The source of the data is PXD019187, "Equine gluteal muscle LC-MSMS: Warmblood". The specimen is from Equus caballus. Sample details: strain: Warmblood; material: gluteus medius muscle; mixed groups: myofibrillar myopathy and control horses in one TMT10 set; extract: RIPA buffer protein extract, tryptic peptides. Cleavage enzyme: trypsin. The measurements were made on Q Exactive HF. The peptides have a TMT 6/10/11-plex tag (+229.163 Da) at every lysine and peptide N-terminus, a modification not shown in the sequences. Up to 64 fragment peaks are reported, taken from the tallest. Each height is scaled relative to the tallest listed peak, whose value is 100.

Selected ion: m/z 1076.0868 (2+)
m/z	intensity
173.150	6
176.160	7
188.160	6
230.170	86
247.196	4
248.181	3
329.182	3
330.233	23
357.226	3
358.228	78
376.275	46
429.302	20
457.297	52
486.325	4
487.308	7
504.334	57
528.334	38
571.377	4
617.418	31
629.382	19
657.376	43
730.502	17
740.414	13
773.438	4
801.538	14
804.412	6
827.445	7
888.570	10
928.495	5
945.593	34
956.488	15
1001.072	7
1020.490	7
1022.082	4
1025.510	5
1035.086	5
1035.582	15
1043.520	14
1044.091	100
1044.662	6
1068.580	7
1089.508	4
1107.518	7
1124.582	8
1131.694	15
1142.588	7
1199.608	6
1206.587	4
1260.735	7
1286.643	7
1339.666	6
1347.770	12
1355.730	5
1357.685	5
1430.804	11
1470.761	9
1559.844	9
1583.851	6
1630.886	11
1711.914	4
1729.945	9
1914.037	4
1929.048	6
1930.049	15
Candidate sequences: {"QVAEM[Oxidation]SESVGSALIQK": "almost certain"}
PTMs: oxidation on M5
Chemical formula: C86[13C]8H161N21[15N]2O31S
Intensity explained: 87%
Protein's organism: Equus caballus
Order not shown by the fragments: none
Marked peaks:
y1	376.28
y2	504.33
y3	617.42
y4	730.50
y5	801.54
y6	888.57
y7	945.59
y8	1044.66
y9	1131.69
y10	1260.74
y11	1347.77
b1	358.23
b2	457.30
b3	528.33
b4	657.38
b5	804.41
b7	1020.49
b8	1107.52
b9	1206.59
y2-H2O	486.33
y2-NH3	487.31
y12-CH4SO	1430.80
y13-CH4SO	1559.84
y14-CH4SO	1630.89
y15-CH4SO	1729.95
b5-CH4SO	740.41
b6-CH4SO	827.45
b7-CH4SO	956.49
b8-CH4SO	1043.52
b8-H2O	1089.51
b9-CH4SO	1142.59
b10-CH4SO	1199.61
b11-CH4SO	1286.64
b12-CH4SO	1357.69
b13-CH4SO	1470.76
b14-CH4SO	1583.85
b15-CH4SO	1711.91
a1	330.23
a2	429.30
a4	629.38
prec-CH4SO 2+	1044.09
int. GSAL	329.18
tag ion	230.17